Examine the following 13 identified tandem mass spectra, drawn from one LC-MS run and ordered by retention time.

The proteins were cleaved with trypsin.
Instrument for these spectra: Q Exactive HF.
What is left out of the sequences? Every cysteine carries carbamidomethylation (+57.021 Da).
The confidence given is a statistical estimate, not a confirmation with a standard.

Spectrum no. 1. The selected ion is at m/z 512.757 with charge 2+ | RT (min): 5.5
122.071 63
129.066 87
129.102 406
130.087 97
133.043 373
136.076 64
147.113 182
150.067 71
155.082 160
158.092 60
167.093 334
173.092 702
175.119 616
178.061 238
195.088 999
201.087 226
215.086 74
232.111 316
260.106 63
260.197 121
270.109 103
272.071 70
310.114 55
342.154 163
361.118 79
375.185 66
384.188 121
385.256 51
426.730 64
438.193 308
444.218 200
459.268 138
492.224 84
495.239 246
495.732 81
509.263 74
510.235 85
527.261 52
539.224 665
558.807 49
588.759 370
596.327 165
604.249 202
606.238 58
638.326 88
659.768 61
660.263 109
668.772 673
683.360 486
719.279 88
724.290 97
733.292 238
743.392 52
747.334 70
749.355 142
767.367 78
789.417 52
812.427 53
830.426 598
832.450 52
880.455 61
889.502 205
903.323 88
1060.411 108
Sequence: GHFSHGLNR
ID confidence: 0.99
Share of listed intensity explained: 29%
Bond coverage: 5 of 8
Residues whose order the peaks leave open: G1-H2, G6-N8
Annotation: y1-NH3 at 158.092 | a2 at 167.093 | y1 at 175.119 | b2 at 195.088 | b3 at 342.154 | y4 at 459.268 | y5 at 596.327 | y6 at 683.360 | y7 at 830.426
Probably mixed in: AECVSDRDCPGDR/3 at m/z 512.88, with b2 at 201.087 | b3 at 361.118 | y4 at 444.218 | y5 at 604.249 | y6 at 719.279

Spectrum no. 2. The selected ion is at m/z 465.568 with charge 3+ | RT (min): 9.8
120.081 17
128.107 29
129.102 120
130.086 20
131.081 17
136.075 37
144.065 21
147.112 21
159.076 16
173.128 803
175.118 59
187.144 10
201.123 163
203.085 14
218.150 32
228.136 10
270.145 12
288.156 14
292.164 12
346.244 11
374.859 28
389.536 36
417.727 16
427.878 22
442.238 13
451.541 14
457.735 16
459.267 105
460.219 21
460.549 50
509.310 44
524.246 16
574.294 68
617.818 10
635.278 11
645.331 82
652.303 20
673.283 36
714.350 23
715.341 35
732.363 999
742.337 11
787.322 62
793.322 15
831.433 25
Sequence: [Acetyl]-TEREDNVYKAK
ID confidence: 0.90
Share of listed intensity explained: 18%
Bond coverage: 7 of 10
Residues whose order the peaks leave open: E2-D5
Annotation: y1-H2O at 129.102 | y1-NH3 at 130.086 | imm. Y at 136.075 | b1 at 144.065 | y1 at 147.112 | y2-NH3 at 201.123 | y2 at 218.150 | y3 at 346.244 | y4 at 509.310 | b5 at 673.283 | b6 at 787.322

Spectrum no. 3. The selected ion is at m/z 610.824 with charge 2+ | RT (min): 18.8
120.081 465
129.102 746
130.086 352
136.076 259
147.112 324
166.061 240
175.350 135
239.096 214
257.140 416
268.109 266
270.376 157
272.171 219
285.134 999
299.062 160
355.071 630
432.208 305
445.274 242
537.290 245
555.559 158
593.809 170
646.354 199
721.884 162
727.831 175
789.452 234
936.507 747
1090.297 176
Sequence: FHFKTDQGIK
ID confidence: 0.99
Share of listed intensity explained: 60%
Bond coverage: 5 of 9
Residues whose order the peaks leave open: K4-D6, Q7-I9
Annotation: imm. F at 120.081 | y1-H2O at 129.102 | y1-NH3 at 130.086 | y1 at 147.112 | a2 at 257.140 | b2 at 285.134 | b3 at 432.208 | y4 at 445.274 | y9 2+ at 537.290 | y7 at 789.452 | y8 at 936.507

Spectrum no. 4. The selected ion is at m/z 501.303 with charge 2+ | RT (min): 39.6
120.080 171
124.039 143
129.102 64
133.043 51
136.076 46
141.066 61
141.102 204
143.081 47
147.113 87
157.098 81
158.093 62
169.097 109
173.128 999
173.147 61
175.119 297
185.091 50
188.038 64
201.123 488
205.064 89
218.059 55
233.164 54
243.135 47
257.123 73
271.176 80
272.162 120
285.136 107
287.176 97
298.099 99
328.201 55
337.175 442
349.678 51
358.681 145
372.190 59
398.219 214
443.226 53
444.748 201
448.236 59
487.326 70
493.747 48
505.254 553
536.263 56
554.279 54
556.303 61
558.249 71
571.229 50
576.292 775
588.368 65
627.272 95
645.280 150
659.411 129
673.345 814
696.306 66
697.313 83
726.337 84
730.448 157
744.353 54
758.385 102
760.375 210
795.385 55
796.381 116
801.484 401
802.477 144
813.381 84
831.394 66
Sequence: SIAAATGALVK
ID confidence: 0.99
Share of listed intensity explained: 26%
Bond coverage: 6 of 10
Residues whose order the peaks leave open: S1-I2, G7-V10
Annotation: y1-H2O at 129.102 | y1 at 147.113 | a2 at 173.128 | b2 at 201.123 | b3 at 272.162 | y5 at 487.326 | y6 at 588.368 | y7 at 659.411 | y8 at 730.448 | y9 at 801.484

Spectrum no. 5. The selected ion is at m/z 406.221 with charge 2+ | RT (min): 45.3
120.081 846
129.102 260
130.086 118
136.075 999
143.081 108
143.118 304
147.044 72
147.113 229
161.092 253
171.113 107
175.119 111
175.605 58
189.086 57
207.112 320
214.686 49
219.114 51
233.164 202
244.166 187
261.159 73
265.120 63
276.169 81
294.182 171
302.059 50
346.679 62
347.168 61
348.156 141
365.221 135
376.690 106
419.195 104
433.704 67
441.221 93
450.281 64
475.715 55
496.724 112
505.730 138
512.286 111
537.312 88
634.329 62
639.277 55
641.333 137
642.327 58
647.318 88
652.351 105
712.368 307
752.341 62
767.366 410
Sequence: VAEFAFK
ID confidence: 0.99
Share of listed intensity explained: 42%
Bond coverage: 6 of 6
Residues whose order the peaks leave open: none
Annotation: imm. F at 120.081 | y1-H2O at 129.102 | y1-NH3 at 130.086 | a2 at 143.118 | y1 at 147.113 | b2 at 171.113 | y2-H2O at 276.169 | y2 at 294.182 | internal-AEF at 348.156 | y3 at 365.221 | internal-AEFA at 419.195 | y4 at 512.286 | y5 at 641.333 | b6-H2O at 647.318 | y6 at 712.368

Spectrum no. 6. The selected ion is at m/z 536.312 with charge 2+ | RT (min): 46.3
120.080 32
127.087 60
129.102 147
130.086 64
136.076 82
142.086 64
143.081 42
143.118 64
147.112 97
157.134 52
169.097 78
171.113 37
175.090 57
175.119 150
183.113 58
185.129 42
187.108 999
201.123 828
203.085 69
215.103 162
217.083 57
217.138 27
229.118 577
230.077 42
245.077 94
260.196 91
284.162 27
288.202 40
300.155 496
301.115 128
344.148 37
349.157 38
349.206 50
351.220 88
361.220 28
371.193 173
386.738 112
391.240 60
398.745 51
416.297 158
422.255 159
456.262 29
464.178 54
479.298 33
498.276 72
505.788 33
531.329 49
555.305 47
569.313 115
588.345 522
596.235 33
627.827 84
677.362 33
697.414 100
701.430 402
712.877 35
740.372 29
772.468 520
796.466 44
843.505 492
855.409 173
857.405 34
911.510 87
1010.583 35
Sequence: DLAALGDKIR
ID confidence: 0.99
Share of listed intensity explained: 57%
Bond coverage: 8 of 9
Residues whose order the peaks leave open: D1-L2
Annotation: internal-AA at 143.081 | internal-LG-CO at 143.118 | internal-LA-CO at 157.134 | internal-LG at 171.113 | y1 at 175.119 | internal-LA at 185.129 | a2 at 201.123 | b2 at 229.118 | y2 at 288.202 | b3 at 300.155 | y6 2+ at 351.220 | b4 at 371.193 | y7 2+ at 386.738 | y3 at 416.297 | y8 2+ at 422.255 | y4 at 531.329 | y5 at 588.345 | y6 at 701.430 | y7 at 772.468 | y8 at 843.505

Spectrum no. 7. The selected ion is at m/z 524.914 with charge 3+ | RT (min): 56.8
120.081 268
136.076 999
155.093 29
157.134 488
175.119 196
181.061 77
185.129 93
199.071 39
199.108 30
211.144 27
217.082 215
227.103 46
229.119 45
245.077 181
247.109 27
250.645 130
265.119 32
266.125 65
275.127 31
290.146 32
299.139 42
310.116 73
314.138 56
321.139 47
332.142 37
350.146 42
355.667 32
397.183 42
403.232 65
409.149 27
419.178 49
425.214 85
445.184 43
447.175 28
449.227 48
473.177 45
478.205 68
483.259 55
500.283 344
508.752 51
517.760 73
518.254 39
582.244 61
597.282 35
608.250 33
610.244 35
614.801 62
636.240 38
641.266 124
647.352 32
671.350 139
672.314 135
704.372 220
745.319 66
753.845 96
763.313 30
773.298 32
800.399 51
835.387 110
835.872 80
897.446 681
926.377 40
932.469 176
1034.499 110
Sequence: YPDHQPMGFPLDR
ID confidence: 0.99
Share of listed intensity explained: 42%
Bond coverage: 7 of 12
Residues whose order the peaks leave open: Y1-Q5, P6-M7
Annotation: imm. F at 120.081 | imm. Y at 136.076 | y1 at 175.119 | y4 2+ at 250.645 | y2 at 290.146 | b5 2+ at 321.139 | internal-PDH at 350.146 | y3 at 403.232 | internal-PDHQ at 478.205 | y4-NH3 at 483.259 | y4 at 500.283 | b5 at 641.266 | y5 at 647.352 | y6 at 704.372 | b8 at 926.377 | y8 at 932.469

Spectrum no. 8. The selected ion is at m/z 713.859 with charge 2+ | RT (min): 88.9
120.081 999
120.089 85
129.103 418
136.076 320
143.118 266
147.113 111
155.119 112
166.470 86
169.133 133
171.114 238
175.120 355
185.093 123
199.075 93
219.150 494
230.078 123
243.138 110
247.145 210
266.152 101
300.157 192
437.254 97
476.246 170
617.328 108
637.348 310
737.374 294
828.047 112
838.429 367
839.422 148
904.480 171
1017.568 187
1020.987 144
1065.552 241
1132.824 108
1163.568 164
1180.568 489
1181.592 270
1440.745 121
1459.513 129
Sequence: FVDNLTNWYVR
ID confidence: 0.99
Share of listed intensity explained: 51%
Bond coverage: 6 of 10
Residues whose order the peaks leave open: F1-V2, N4-L5, N7-W8, Y9-V10
Annotation: imm. F at 120.081 | imm. Y at 136.076 | y1 at 175.120 | a2 at 219.150 | internal-DN at 230.078 | b2 at 247.145 | y3 at 437.254 | y5 at 737.374 | y6 at 838.429 | y8 at 1065.552 | y9-NH3 at 1163.568 | y9 at 1180.568

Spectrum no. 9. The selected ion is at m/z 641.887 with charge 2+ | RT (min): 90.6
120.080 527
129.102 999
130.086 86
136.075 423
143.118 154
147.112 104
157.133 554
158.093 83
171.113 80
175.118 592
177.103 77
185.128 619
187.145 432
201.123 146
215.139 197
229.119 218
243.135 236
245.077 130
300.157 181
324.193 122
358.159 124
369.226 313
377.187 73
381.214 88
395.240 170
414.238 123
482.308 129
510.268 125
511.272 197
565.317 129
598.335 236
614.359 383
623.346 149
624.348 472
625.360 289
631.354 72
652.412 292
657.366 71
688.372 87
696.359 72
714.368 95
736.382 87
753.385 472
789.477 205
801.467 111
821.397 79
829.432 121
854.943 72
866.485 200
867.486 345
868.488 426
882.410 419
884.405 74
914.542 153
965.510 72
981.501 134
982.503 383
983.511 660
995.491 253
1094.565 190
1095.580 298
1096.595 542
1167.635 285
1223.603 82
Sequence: [Gln->pyro-Glu]-QVLGIHGLIPPR
ID confidence: 0.99
Share of listed intensity explained: 16%
Bond coverage: 8 of 11
Residues whose order the peaks leave open: Q1-L3
Annotation: y1-NH3 at 158.093 | y1 at 175.118 | b3 at 324.193 | y3 at 369.226 | b4 at 381.214 | y7 2+ at 395.240 | y4 at 482.308 | b6 at 631.354 | y6 at 652.412 | b7 at 688.372 | y7 at 789.477 | b8 at 801.467 | b9 at 914.542
Probably mixed in: TLKDELEVIEGMKFDR/3 at m/z 641.67, with b2 at 215.139 | b7 at 829.432 | y7 at 882.410 | y8 at 995.491 | y9 at 1094.565 | y10 at 1223.603

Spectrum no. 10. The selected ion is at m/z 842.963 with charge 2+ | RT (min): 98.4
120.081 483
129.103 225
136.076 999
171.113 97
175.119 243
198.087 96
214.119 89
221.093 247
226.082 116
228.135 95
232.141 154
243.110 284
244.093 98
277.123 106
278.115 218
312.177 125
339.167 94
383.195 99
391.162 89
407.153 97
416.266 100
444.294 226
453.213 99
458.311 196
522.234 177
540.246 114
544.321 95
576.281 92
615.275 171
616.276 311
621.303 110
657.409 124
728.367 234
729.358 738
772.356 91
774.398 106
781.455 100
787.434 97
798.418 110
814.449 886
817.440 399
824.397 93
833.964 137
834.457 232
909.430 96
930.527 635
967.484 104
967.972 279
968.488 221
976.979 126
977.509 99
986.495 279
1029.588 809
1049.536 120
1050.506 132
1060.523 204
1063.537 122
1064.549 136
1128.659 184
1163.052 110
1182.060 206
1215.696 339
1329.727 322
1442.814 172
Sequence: QNLNSVVICLQALGR
ID confidence: 0.99
Share of listed intensity explained: 34%
Bond coverage: 12 of 14
Residues whose order the peaks leave open: Q1-N2, A12-L13
Annotation: y1 at 175.119 | b2-NH3 at 226.082 | y2 at 232.141 | b2 at 243.110 | b3-NH3 at 339.167 | y4 at 416.266 | b4-NH3 at 453.213 | b5-NH3 at 540.246 | y5 at 544.321 | y6 at 657.409 | y7 at 817.440 | prec-H2O 2+ at 833.964 | prec-NH3 2+ at 834.457 | y8 at 930.527 | y9 at 1029.588 | y10 at 1128.659 | y11 at 1215.696 | y12 at 1329.727 | y13 at 1442.814

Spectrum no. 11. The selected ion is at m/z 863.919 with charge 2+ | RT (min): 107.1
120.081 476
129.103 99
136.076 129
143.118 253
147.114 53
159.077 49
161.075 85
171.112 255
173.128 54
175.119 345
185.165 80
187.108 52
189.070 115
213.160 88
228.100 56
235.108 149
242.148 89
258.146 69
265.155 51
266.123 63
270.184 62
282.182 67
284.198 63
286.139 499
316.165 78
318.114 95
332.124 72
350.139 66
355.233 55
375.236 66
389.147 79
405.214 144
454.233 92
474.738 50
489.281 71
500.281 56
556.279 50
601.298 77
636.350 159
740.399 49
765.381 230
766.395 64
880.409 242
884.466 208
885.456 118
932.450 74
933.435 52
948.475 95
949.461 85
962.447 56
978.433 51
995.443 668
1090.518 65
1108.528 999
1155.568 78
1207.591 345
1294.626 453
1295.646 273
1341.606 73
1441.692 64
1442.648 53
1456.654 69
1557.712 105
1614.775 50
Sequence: LGDFSVIDDEFNSIR
ID confidence: 0.99
Share of listed intensity explained: 63%
Bond coverage: 12 of 14
Residues whose order the peaks leave open: L1-G2, S13-I14
Annotation: imm. F at 120.081 | a2 at 143.118 | b2 at 171.112 | y1 at 175.119 | internal-VI-CO at 185.165 | internal-SV at 187.108 | internal-VI at 213.160 | internal-FS at 235.108 | a3 at 258.146 | b3 at 286.139 | y3 at 375.236 | y4 at 489.281 | b6-H2O at 601.298 | y5 at 636.350 | y6 at 765.381 | y7 at 880.409 | b9 at 962.447 | y8 at 995.443 | y9-H2O at 1090.518 | y9 at 1108.528 | y10 at 1207.591 | y11 at 1294.626 | y12 at 1441.692

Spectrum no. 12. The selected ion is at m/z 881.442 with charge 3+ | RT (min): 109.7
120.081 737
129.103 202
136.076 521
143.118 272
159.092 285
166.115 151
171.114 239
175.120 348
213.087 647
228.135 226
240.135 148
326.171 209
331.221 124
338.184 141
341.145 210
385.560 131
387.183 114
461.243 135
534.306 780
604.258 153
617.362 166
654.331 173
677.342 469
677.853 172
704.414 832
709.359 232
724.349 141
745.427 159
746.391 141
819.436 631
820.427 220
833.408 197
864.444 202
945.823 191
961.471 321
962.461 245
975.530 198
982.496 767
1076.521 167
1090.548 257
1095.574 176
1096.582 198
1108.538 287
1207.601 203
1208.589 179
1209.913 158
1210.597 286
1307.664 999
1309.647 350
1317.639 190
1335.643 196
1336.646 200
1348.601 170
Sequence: SSWTEKLEFVQPDLYDGIPVYR
ID confidence: 0.99
Share of listed intensity explained: 69%
Bond coverage: 12 of 21
Residues whose order the peaks leave open: S1-E8, G17-I18, P19-V20
Annotation: imm. F at 120.081 | imm. Y at 136.076 | internal-GI-CO at 143.118 | imm. W at 159.092 | internal-GI at 171.114 | y1 at 175.120 | internal-PD at 213.087 | internal-VQ at 228.135 | internal-PDL at 326.171 | y2 at 338.184 | internal-QPD at 341.145 | y4 at 534.306 | internal-PDLYD at 604.258 | y11 2+ at 654.331 | y6 at 704.414 | y12-H2O 2+ at 709.359 | y7 at 819.436 | b8 at 961.471 | y8 at 982.496 | y9 at 1095.574 | y9 isotope at 1096.582 | b9 at 1108.538 | b10 at 1207.601 | y10 at 1210.597 | y11 at 1307.664 | b11-H2O at 1317.639 | b11 at 1335.643 | b11 isotope at 1336.646

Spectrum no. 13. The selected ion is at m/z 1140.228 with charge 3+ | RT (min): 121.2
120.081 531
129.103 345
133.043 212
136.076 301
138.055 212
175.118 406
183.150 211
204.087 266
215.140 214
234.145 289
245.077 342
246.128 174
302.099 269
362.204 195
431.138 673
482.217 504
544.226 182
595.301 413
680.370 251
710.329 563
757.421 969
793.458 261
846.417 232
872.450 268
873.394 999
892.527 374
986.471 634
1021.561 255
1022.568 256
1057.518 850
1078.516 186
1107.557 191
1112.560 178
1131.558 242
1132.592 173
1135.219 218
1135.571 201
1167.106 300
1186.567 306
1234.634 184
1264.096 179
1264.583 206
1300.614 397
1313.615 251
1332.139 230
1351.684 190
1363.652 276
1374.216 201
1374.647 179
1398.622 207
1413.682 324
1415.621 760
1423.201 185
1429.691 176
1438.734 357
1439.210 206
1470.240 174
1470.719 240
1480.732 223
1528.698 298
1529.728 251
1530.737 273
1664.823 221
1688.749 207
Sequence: DADEIENWIAEKLQVATEESFKDPANIQSK
ID confidence: 0.90
Share of listed intensity explained: 22%
Bond coverage: 10 of 29
Residues whose order the peaks leave open: D1-D3, E6-I9, A10-V15, A16-E19, S20-K22, P24-I27, S29-K30
Annotation: imm. F at 120.081 | y1-H2O at 129.103 | y2 at 234.145 | b3 at 302.099 | y3 at 362.204 | b4 at 431.138 | b5 at 544.226 | y7 at 757.421 | y8 at 872.450 | y21 2+ at 1167.106 | y11 at 1234.634 | y15 at 1664.823